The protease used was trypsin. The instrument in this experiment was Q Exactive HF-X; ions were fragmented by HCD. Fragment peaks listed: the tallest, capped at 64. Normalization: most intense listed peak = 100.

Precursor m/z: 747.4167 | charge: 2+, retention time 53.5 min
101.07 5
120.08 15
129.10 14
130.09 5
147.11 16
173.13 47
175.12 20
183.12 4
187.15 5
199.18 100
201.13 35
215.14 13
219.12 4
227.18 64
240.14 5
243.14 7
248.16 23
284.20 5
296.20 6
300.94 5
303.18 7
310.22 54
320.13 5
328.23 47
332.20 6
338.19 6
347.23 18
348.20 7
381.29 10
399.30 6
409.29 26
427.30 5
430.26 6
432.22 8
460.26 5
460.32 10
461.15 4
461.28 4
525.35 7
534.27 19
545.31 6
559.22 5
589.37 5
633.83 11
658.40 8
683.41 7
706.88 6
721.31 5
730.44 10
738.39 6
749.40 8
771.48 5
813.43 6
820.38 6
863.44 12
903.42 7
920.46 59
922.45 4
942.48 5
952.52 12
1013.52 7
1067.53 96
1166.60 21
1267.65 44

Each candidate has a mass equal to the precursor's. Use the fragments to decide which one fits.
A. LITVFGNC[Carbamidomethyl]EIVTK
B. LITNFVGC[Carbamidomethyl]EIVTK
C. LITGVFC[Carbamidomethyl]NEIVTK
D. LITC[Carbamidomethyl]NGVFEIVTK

Candidate A. Matches among the b and y ions: 16 for A, 10 for B, 11 for C and 9 for D.

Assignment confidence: confident
Peak labels:
- 120.08: immonium F
- 129.10: y1-H2O
- 130.09: y1-NH3
- 147.11: y1
- 173.13: int TV-CO
- 183.12: int TV-H2O
- 187.15: int IT-CO
- 199.18: a2
- 201.13: int TV
- 215.14: int IT
- 227.18: b2
- 243.14: int EI
- 248.16: y2
- 310.22: b3-H2O
- 328.23: b3
- 347.23: y3
- 348.20: int TVF
- 399.30: a4
- 409.29: b4-H2O
- 427.30: b4
- 432.22: y7++
- 460.32: y4
- 461.15: int GNC[Carbamidomethyl]E
- 461.28: int ITVF
- 534.27: y9++
- 589.37: y5
- 749.40: y6
- 863.44: y7
- 920.46: y8
- 1067.53: y9
- 1166.60: y10
- 1267.65: y11